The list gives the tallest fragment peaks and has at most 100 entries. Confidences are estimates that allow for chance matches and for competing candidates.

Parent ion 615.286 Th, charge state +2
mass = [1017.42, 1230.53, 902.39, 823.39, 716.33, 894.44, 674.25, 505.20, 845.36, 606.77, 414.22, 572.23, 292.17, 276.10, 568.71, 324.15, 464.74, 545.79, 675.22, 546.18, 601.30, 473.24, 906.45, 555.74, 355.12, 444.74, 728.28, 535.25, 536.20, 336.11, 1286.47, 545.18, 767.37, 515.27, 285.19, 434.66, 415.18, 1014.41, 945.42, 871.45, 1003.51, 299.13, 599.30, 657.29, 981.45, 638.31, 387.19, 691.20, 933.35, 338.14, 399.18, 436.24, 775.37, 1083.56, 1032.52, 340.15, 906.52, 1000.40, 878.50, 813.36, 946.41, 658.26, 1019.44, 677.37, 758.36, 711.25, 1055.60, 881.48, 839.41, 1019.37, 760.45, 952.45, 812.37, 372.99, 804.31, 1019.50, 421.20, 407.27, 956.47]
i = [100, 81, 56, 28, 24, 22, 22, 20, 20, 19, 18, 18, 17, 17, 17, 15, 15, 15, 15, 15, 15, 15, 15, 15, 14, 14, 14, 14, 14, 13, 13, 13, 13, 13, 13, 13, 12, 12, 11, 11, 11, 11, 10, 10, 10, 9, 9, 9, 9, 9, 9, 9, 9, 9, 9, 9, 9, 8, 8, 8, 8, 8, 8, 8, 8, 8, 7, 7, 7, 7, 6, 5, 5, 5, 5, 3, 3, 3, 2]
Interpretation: VLDGEDQYYK
Certainty: 99%
Next best: nothing close
Molecular formula: C55H80N12O20; Bond coverage: 6 of 9; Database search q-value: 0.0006; Source protein: Myosin-IIIb (Myo3b, Q1EG27); Location: 1264-1273; Species: Mus musculus; Stretches of unproven order: V1-L2, Y8-K10
What each peak is: [(292.17, "y(2)-H2O"), (473.24, "y(3)"), (536.20, "internal-EDQY"), (601.30, "y(4)"), (606.77, "p-NH3^2"), (716.33, "y(5)"), (845.36, "y(6)"), (902.39, "y(7)"), (1000.40, "y(8)-NH3"), (1017.42, "y(8)")]

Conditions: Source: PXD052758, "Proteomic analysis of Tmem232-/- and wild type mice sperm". The sample originates from Mus musculus. The sample: material: sperm from caudal epididymis; time: 8 weeks old; multiplexed genotypes: Tmem232 knockout and wild type. Peptides were generated by digestion with trypsin. The experiment used timsTOF Pro as its mass spectrometer. Charge deconvolution was applied to those fragments whose charge was readable.